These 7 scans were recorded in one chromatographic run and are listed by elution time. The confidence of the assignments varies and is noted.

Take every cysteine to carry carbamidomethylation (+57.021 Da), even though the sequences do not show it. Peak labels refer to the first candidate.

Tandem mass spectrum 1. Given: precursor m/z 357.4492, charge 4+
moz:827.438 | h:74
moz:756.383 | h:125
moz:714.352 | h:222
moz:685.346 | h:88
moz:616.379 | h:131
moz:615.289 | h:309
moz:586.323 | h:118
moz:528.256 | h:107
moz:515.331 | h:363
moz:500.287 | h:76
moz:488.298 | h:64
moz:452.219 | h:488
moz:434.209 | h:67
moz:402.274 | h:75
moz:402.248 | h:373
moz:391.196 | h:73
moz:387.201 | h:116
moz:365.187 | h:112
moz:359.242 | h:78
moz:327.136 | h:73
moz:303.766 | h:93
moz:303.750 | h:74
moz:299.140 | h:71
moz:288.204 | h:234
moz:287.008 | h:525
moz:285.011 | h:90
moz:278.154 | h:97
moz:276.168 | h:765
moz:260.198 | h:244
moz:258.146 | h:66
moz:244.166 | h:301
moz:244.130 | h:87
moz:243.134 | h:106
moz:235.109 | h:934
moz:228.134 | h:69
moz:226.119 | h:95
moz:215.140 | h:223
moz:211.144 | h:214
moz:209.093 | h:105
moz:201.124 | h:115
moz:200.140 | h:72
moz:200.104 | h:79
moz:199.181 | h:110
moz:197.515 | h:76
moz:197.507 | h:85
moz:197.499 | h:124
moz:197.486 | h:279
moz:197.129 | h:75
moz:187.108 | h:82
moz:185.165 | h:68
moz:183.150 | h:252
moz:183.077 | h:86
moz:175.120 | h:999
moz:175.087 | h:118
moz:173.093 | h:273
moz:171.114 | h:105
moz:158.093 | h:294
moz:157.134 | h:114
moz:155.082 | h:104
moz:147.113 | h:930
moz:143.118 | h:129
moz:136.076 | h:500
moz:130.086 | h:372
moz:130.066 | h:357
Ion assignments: 175.120 is y1; 276.168 is y2; 391.196 is y3; 528.256 is y4; 615.289 is y5; 714.352 is y6; 827.438 is y7; 158.093 is y1-NH3; 299.140 is y5-H2O++; 199.181 is a2
Interpretation: LIDKEIVSHDTR selected as M+1
P(correct): 99%
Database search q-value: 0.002 | Residues whose order the peaks leave open: L1-E5

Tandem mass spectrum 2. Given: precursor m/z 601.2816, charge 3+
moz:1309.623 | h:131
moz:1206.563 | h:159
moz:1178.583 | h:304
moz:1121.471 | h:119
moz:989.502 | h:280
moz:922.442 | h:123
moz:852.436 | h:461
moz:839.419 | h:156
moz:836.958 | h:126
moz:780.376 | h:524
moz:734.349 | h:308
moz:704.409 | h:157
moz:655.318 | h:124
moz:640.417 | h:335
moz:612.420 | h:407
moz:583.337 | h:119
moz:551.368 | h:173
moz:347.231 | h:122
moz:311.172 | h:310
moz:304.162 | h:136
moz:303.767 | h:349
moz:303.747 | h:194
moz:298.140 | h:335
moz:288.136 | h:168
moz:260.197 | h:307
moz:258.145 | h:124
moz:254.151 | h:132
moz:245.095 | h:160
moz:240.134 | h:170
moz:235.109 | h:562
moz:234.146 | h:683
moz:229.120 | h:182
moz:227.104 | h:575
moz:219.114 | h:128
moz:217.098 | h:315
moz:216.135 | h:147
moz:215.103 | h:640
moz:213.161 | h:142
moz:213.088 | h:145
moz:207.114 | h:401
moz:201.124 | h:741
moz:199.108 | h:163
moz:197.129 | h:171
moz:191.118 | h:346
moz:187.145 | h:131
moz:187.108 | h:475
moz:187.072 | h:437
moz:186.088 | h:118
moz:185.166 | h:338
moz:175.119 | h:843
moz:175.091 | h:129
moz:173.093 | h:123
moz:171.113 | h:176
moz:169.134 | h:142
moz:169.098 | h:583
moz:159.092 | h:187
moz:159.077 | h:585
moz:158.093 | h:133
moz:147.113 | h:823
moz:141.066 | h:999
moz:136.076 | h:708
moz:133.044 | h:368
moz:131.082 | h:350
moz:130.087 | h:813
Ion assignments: 147.113 is y1; 234.146 is y2; 347.231 is y3; 1178.583 is y10; 1309.623 is y11; 655.318 is y11++; 734.349 is y13++; 187.072 is b2; 130.087 is y1-NH3; 216.135 is y2-H2O; 159.077 is a2; 133.044 is imm. C(cam)
Interpretation: ADFSAMSAERDLCLSK selected as M+1
P(correct): 90%
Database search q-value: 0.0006 | Residues whose order the peaks leave open: A1-D2, S4-A5, S7-C13

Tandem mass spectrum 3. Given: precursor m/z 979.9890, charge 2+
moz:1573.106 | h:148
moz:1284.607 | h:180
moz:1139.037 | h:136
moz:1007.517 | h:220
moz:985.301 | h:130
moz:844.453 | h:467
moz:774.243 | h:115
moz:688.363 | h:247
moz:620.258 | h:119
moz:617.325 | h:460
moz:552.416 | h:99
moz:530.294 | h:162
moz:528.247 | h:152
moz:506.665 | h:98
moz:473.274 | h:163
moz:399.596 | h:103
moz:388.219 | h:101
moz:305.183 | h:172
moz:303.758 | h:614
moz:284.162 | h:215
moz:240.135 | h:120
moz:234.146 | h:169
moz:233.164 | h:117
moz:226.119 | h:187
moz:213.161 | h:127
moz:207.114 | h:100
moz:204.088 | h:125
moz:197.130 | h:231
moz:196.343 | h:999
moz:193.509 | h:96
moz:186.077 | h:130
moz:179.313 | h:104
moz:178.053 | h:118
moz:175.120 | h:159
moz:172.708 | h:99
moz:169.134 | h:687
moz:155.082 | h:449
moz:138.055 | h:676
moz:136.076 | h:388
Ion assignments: 234.146 is y2; 305.183 is y3; 473.274 is y5; 530.294 is y6; 617.325 is y7; 688.363 is y8; 844.453 is y10; 1007.517 is y11; 155.082 is b2-H2O; 226.119 is b3-H2O; 240.135 is PAA internal; 284.162 is PVS internal; 136.076 is imm. Y
Interpretation: ATAPVSFNYYGVASGPAASK selected as M+1
P(correct): 90%
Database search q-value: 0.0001 | Residues whose order the peaks leave open: A1-Y9, G11-V12, P16-A17, S19-K20

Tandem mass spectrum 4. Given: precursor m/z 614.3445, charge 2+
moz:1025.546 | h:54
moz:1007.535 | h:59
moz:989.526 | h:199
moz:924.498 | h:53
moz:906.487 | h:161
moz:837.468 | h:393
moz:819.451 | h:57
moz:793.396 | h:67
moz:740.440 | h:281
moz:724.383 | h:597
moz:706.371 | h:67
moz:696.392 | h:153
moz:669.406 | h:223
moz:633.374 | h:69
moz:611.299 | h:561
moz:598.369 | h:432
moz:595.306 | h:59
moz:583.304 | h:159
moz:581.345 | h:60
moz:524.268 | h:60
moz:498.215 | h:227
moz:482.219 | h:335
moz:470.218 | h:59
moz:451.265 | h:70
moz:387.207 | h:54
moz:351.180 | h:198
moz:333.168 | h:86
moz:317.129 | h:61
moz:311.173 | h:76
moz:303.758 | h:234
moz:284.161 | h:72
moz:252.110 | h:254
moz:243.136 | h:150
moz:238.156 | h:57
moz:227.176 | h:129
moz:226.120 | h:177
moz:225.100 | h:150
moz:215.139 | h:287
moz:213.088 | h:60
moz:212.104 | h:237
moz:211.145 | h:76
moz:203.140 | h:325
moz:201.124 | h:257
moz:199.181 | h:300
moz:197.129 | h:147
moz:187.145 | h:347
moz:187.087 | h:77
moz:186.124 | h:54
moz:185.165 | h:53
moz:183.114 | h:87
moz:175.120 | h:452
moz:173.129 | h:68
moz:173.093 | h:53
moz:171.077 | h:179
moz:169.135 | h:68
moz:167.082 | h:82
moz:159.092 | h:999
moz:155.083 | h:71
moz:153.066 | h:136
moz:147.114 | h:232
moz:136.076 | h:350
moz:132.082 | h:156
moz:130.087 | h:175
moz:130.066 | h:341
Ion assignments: 203.140 is y2; 227.176 is b2; 451.265 is b4; 611.299 is b5; 724.383 is b6; 837.468 is b7; 924.498 is b8; 1025.546 is b9; 706.371 is b6-H2O; 819.451 is b7-H2O; 906.487 is b8-H2O; 1007.535 is b9-H2O; 199.181 is a2; 583.304 is a5; 696.392 is a6; 387.207 is CLL internal; 498.215 is LSHC internal; 524.268 is HCLL internal
Interpretation: LLSHCLLSTLA
P(correct): 99%
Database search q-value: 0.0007 | Residues whose order the peaks leave open: S3-H4, L10-A11

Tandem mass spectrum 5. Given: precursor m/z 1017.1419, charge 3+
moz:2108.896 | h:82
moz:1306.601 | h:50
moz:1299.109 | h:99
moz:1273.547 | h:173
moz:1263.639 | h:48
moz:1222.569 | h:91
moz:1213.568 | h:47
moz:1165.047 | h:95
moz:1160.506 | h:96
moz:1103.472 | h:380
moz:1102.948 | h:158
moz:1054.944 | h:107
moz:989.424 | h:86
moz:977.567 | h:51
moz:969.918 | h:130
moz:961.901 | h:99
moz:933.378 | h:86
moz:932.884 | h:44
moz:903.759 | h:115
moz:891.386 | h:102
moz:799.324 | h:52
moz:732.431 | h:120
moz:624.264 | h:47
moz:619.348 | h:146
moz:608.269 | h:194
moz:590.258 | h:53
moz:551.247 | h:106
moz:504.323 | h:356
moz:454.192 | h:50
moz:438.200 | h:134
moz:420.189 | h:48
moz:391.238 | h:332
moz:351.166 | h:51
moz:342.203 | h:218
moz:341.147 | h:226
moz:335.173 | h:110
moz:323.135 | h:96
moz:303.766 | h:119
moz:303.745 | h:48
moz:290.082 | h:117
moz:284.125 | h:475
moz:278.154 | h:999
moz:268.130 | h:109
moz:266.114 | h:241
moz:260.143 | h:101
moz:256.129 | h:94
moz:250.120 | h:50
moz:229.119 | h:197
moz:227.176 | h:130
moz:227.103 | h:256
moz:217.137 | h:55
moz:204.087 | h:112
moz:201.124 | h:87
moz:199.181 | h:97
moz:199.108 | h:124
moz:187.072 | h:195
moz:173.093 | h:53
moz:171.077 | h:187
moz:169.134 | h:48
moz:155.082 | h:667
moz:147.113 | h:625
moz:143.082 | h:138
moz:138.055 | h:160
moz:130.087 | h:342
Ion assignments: 147.113 is y1; 278.154 is y2; 391.238 is y3; 504.323 is y4; 619.348 is y5; 732.431 is y6; 1263.639 is y10; 1165.047 is y20++; 1306.601 is y23++; 155.082 is b2; 284.125 is b3; 341.147 is b4; 438.200 is b5; 551.247 is b6; 608.269 is b7; 891.386 is b10; 1102.948 is b21++; 1273.547 is b24++; 130.087 is y1-NH3; 260.143 is y2-H2O; 266.114 is b3-H2O; 323.135 is b4-H2O; 420.189 is b5-H2O; 590.258 is b7-H2O; 256.129 is a3; 143.082 is P(+15.99)G-CO internal; 171.077 is P(+15.99)G internal; 187.072 is EG internal; 199.108 is PE-CO internal; 199.181 is IL-CO internal; 201.124 is LD-CO internal; 227.103 is PE internal; 227.176 is IL internal; 229.119 is LD internal; 268.130 is GPP(+15.99) internal; 290.082 is EC internal; 342.203 is ILD internal; 454.192 is P(+15.99)GP(+15.99)P(+15.99)G internal
Interpretation: GPEGPP(+15.99)GP(+15.99)P(+15.99)GP(+15.99)PGRPEMDECEILDIIMK
P(correct): 55%
Other contenders: GPEGP(+15.99)P(+15.99)GPP(+15.99)GPP(+15.99)GRPEMDECEILDIIMK (prob. 5%); GPEGPP(+15.99)GPP(+15.99)GP(+15.99)P(+15.99)GRPEMDECEILDIIMK (prob. 5%); something unlisted (prob. 35%)

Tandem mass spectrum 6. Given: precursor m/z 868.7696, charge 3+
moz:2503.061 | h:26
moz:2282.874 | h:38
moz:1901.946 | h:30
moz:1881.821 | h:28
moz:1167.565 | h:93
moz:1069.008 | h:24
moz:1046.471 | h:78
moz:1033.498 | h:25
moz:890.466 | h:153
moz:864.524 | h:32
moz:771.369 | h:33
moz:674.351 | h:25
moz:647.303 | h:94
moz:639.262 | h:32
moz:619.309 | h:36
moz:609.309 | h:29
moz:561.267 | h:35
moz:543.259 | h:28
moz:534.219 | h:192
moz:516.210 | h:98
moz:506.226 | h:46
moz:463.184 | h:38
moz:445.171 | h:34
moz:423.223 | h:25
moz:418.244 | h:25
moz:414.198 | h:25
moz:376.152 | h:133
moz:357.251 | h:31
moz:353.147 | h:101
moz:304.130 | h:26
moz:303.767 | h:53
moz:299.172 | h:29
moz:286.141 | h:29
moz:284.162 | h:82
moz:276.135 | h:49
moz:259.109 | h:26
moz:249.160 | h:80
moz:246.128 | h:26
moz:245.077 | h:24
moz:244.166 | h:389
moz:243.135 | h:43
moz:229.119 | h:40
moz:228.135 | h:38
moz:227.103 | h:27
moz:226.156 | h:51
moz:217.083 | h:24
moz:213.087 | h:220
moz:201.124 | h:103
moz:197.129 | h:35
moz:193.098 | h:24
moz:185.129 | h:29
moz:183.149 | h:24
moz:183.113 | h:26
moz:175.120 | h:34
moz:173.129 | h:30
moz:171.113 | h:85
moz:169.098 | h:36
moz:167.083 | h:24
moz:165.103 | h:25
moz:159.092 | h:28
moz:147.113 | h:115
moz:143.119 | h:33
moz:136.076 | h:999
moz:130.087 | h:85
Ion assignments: 147.113 is y1; 244.166 is y2; 357.251 is y3; 890.466 is y8; 1167.565 is y11; 276.135 is b2; 561.267 is b5; 674.351 is b6; 1046.471 is b9; 130.087 is y1-NH3; 226.156 is y2-H2O; 249.160 is y5-H2O++; 259.109 is b2-NH3; 543.259 is b5-H2O; 771.369 is b7-NH3; 143.119 is GL-CO internal; 171.113 is GL internal; 185.129 is AI internal; 201.124 is LD-CO internal; 213.087 is PD internal; 228.135 is LN internal; 229.119 is LD internal; 243.135 is EL internal; 286.141 is GLD internal; 299.172 is QGL internal; 376.152 is YPD internal; 414.198 is QGLD internal; 463.184 is PDYS internal; 534.219 is PDYSA internal; 647.303 is PDYSAI internal; 136.076 is imm. Y
Interpretation: FQGLDLNEELYLGGYPDYSAIPK selected as M+2
P(correct): 90%
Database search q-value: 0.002 | Residues whose order the peaks leave open: F1-Q2, G3-D5, N7-E9, L10-L12, G13-Y15, P16-A20

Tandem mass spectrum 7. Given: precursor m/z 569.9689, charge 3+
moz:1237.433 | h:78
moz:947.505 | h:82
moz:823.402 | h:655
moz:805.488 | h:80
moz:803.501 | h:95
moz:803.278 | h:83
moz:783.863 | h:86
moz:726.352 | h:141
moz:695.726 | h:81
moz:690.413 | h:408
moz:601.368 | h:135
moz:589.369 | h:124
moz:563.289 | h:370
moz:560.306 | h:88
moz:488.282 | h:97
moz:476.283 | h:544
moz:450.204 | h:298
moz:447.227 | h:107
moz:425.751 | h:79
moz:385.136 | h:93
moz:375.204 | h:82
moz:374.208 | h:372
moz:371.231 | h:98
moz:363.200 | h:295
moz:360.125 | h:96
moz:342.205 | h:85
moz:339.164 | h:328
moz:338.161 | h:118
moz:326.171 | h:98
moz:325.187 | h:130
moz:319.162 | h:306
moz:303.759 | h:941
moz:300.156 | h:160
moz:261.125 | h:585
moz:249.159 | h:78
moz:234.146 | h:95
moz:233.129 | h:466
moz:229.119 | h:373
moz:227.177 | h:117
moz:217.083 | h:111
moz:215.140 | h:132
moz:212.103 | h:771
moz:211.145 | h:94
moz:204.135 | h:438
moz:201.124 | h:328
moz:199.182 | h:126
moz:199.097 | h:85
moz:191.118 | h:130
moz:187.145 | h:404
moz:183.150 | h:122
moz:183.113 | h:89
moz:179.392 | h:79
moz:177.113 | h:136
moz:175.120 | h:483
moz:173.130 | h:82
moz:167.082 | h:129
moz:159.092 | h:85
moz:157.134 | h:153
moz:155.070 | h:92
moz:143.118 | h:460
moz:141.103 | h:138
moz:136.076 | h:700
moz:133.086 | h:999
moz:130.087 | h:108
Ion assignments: 204.135 is y2; 319.162 is y3; 450.204 is y4; 563.289 is y5; 726.352 is y6; 823.402 is y7; 229.119 is b2; 342.205 is b3; 560.306 is b5; 130.087 is y1-NH3; 201.124 is a2; 300.156 is DLA internal; 325.187 is PNL internal; 374.208 is LPY internal; 447.227 is DLAF internal; 136.076 is imm. Y
Interpretation: LDLAFPNLPYLMDGK selected as M+1
P(correct): 99%
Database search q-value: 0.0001 | Residues whose order the peaks leave open: L1-D2, A4-F5, P6-L8, G14-K15

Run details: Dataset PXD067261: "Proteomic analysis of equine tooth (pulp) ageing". Material from Equus caballus was analysed. Experimental condition: material: dental pulp of cheek tooth; extract: guanidine hydrochloride extract. The sample was digested using trypsin. The measurements were made on Q Exactive HF.